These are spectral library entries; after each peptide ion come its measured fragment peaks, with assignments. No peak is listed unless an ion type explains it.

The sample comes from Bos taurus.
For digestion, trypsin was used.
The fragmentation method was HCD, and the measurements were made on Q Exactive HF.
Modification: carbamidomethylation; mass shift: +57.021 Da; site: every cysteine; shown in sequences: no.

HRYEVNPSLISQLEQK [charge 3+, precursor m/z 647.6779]
147.113 992 y1+
229.118 227 b3++
275.171 181 y2+
400.197 491 b6++
404.212 181 y3+
483.233 486 b8-H2O++
492.240 230 b8++
517.296 163 y4+
586.275 200 b4+
628.331 131 y5-NH3+
685.340 360 b5+
732.391 999 y6+
782.364 114 b6-NH3+
799.387 939 b6+
845.474 751 y7+
958.555 424 y8+
965.458 222 b8-H2O+
1096.555 290 b9+
How sure: firm

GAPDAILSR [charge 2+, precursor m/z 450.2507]
175.119 476 y1+
262.152 255 y2+
284.123 318 APD internal
375.236 526 y3+
386.222 240 y7++
488.321 455 y4+
559.357 944 y5+
674.381 999 y6+
771.429 268 y7+
How sure: firm

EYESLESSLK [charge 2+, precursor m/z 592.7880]
147.113 434 y1+
265.117 999 a2+
275.102 411 b2-H2O+
347.230 163 y3+
434.259 540 y4+
563.304 522 y5+
676.392 285 y6+
763.421 664 y7+
874.461 191 y8-H2O+
892.460 471 y8+
How sure: firm

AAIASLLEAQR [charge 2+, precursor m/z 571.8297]
175.119 674 y1+
256.166 546 b3+
374.213 293 y3+
503.254 370 y4+
616.342 999 y5+
729.424 292 y6+
816.458 772 y7+
887.491 778 y8+
How sure: firm